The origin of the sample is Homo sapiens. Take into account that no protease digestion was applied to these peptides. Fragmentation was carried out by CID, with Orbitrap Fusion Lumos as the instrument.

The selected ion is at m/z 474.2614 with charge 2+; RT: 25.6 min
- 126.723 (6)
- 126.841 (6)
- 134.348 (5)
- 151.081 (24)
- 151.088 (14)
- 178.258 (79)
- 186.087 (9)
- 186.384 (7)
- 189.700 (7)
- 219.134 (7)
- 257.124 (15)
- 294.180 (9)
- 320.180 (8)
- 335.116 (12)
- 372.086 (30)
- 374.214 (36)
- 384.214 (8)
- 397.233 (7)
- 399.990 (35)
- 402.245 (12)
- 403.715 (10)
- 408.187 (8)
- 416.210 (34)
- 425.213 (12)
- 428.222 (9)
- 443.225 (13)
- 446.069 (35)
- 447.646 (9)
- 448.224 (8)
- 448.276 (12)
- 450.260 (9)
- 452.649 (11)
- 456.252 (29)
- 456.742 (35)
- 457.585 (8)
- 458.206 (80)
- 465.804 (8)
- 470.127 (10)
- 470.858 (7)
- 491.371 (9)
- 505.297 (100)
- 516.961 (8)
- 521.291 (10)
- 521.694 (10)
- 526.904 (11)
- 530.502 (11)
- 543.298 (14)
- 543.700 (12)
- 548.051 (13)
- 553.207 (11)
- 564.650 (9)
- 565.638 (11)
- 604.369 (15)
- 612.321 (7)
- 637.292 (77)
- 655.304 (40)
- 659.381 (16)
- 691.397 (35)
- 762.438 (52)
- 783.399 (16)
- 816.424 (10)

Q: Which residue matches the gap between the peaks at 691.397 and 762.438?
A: The gap amounts to 71.041; the matching residue is alanine (A) at residue mass 71.037.

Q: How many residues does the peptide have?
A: Residue count: 10.

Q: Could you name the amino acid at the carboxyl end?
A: Leucine or isoleucine, L/I.

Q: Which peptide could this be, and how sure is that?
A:
1. GQASVGKTSI (prob. 99%)

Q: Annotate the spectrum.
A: 505.297 y5, 762.438 y8, 691.397 y7, 257.124 b3, 604.369 y6, 443.225 b5, 425.213 b5-H2O, 448.276 y4, 816.424 b9, 186.087 b2, 320.180 y3, 219.134 y2

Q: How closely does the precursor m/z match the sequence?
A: Calculation gives m/z 474.2615, hence an error of -0.1 ppm.